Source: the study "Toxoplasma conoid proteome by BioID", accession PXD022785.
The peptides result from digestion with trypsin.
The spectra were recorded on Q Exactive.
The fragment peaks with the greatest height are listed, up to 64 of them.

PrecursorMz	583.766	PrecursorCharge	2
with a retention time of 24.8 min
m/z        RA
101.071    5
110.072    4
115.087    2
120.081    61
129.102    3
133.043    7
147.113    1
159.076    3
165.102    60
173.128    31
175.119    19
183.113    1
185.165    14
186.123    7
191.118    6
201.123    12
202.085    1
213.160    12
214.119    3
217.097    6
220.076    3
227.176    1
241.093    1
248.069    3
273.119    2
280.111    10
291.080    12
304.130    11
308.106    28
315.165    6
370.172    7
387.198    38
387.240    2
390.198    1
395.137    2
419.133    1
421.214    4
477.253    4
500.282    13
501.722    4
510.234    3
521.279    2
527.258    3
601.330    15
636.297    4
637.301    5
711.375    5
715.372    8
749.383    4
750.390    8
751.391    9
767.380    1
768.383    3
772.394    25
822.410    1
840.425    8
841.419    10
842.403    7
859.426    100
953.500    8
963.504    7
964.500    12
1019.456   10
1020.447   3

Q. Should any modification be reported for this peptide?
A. Yes, carbamidomethylation on C2.

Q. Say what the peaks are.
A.
F immonium: 120.081
C(cam) immonium: 133.043
y1: 175.119
int(C(+57.02)S-CO): 220.076
int(C(+57.02)S): 248.069
y2-NH3: 273.119
a2: 280.111
b2: 308.106
y3-NH3: 370.172
y3: 387.198
b3: 395.137
int(C(+57.02)SGN): 419.133
y8-H2O++: 421.214
y4: 500.282
y9-NH3++: 501.722
y9++: 510.234
y5: 601.330
y6: 715.372
y7: 772.394
y8-H2O: 841.419
y8-NH3: 842.403
y8: 859.426
y9: 1019.456

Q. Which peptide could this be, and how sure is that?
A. FC(+57.02)SGNTLPDR (almost certain)